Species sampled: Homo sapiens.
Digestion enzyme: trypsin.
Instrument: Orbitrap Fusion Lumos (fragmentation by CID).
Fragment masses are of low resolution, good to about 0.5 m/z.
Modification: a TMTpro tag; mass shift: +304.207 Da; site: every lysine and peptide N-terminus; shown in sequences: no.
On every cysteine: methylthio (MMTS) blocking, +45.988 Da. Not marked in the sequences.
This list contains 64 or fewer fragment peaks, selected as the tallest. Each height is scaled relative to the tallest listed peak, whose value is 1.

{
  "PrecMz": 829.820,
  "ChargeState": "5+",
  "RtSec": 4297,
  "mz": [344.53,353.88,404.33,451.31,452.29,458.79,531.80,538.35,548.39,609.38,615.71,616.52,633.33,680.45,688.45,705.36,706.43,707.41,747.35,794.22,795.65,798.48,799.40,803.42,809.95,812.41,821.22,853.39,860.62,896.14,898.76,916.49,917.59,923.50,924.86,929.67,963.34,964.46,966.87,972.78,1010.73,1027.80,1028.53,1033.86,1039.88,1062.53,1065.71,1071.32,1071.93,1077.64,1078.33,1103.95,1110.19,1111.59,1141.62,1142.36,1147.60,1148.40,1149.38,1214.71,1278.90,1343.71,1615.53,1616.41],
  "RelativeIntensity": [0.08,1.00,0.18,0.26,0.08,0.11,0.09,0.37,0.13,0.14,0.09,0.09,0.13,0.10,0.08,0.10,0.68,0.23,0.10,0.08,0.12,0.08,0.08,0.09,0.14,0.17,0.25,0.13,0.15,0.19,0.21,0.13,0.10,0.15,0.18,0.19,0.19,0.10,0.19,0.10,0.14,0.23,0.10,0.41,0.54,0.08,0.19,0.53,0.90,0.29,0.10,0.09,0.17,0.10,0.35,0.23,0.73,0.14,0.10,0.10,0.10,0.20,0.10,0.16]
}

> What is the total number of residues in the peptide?
Peptide length = 29 residues.

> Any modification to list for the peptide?
No modification to report.

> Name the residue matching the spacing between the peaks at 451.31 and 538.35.
The match is serine (S): gap 87.04, residue mass 87.03.

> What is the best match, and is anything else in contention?
#1 AEVTEEVEDGKEEDEEEETENSLPIPASK: 99%

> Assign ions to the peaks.
353.88 -> y4^2 | 451.31 -> y1 | 452.29 -> y1 iso1 | 458.79 -> y6^2 | 538.35 -> y2 | 609.38 -> y3 | 680.45 -> y10^2 | 705.36 -> b4 | 706.43 -> y4 | 707.41 -> y4 iso1 | 795.65 -> y12^2 | 916.49 -> y6 | 924.86 -> y14^2 | 963.34 -> b6 or b12^2 | 1027.80 -> b13^2 | 1062.53 -> b7 | 1147.60 -> y25^3 | 1278.90 -> b17^2 | 1615.53 -> b23^2

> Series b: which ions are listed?
b4, b7, b13, b17 and b23.